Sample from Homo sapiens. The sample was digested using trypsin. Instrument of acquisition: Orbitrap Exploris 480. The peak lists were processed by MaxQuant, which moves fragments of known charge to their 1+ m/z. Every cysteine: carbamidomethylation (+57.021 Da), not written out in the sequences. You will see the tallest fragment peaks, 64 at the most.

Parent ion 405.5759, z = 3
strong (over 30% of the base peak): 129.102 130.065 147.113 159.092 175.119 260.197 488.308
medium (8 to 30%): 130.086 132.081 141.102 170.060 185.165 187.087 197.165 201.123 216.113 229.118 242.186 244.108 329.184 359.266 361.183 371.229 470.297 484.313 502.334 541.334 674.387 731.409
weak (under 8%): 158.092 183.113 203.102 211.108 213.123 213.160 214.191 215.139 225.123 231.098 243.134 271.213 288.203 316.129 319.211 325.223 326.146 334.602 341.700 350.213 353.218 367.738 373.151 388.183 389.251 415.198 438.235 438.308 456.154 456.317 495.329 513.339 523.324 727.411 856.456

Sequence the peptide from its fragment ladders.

At charge 3+, a precursor m/z of 405.5759 gives a neutral mass of 1213.706 Da.

y ions: C-terminus first, starting mass water plus a proton (19.018):
y1 147.113: +128.095 = K
y2 260.197: +113.084 = L/I
y3 359.266: +99.069 = V
y4 488.308: +129.042 = E
y5 674.387: +186.079 = W
y6 731.409: +57.022 = G
The whole peptide (MH+) lies 483.30 above the last y ion, matching residues left unassigned

Series: b; read from: N-terminus; start: a proton (1.007):
b2 242.186: +241.179 = a gap consistent with K + L/I
b3 371.229: +129.043 = E
b4 484.313: +113.084 = L/I
b5 541.334: +57.021 = G
b6 727.411: +186.077 = W
b7 856.456: +129.045 = E
Last b ion to whole peptide (MH+, less water): 340.25 = residues left unassigned

These steps get as far as [241.179]ELGWEVLK, leaving the gaps open. Any L could be I.

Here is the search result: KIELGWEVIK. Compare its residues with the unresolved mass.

- KI: calculated 241.179, observed 241.179
Calculated mass 1213.707 Da; observed 1213.706 Da.

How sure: almost certain, 99%
Peak annotations: 147.113 y1 +K | 260.197 y2 +I | 359.266 y3 +V | 488.308 y4 +E | 674.387 y5 +W | 731.409 y6 +G | 242.186 b2 +KI | 371.229 b3 +E | 484.313 b4 +L | 541.334 b5 +G | 727.411 b6 +W | 856.456 b7 +E | 129.102 y1-H2O | 130.086 y1-NH3 | 470.297 y4-H2O | 329.184 y5-NH3^2 | 353.218 b3-H2O | 523.324 b5-H2O | 214.191 a2 | 456.317 a4 | 513.339 a5 | 185.165 internal VI-CO | 201.123 internal EV-CO | 211.108 internal EV-H2O | 213.160 internal VI | 215.139 internal IE-CO | 216.113 internal GW-CO | 225.123 internal IE-H2O | 229.118 internal EV | 243.134 internal IE | 244.108 internal GW | 316.129 internal WE | 373.151 internal GWE | 415.198 internal WEV | 159.092 immonium W